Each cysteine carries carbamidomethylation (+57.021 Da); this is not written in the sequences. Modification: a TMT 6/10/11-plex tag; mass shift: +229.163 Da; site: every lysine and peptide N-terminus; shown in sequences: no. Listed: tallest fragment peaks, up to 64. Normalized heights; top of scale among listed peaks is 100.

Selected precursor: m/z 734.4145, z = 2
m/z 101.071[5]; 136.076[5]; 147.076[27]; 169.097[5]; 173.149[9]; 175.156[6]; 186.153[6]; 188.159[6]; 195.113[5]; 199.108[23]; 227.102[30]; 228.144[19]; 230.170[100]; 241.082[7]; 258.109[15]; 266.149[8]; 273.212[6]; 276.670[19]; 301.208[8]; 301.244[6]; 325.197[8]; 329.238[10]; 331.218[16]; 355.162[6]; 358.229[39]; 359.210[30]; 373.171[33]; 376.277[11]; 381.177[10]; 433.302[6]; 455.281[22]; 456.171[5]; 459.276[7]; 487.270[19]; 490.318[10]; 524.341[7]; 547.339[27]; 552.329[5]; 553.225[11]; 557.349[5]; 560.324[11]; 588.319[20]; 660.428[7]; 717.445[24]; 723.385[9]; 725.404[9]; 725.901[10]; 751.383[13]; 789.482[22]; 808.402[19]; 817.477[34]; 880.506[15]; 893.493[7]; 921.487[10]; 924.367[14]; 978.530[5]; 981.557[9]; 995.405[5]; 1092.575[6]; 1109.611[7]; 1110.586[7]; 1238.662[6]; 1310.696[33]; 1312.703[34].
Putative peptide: EQTYGLGGGK
Posterior probability: 99%
Not ruled out: nothing close
Modifications: only the fixed ones | Molecular formula: C59[13C]8H108N14[15N]2O20 | Calculated monoisotopic mass: 1466.8135 Da | Mass error: +0.7 ppm | Matched intensity: 44% | From protein: Jacalin-type lectin domain-containing protein (A0A3Q2I8J7) | Protein positions: 63-72 | Taxon: Equus caballus | Observed mass: 1466.814 Da | Residues whose order the peaks leave open: none
Peak annotations:
* 376.277 = y1+
* 433.302 = y2+
* 490.318 = y3+
* 547.339 = y4+
* 660.428 = y5+
* 717.445 = y6+
* 880.506 = y7+
* 981.557 = y8+
* 1109.611 = y9+
* 359.210 = b1+
* 487.270 = b2+
* 588.319 = b3+
* 751.383 = b4+
* 808.402 = b5+
* 921.487 = b6+
* 1092.575 = y9-NH3+
* 331.218 = a1+
* 459.276 = a2+
* 560.324 = a3+
* 723.385 = a4+
* 893.493 = a6+
* 725.404 = precursor-H2O++
* 725.901 = precursor-NH3++
* 101.071 = imm Q
* 136.076 = imm Y
* 230.170 = whole tag

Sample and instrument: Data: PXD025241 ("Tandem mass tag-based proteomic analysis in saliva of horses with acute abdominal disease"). In terms of species, the sample is from Equus caballus. Recorded for this sample: material: saliva; mixed conditions: acute abdominal disease and healthy horses with pooled internal standard. Proteins were digested with trypsin. Note that the instrument was Q Exactive Plus.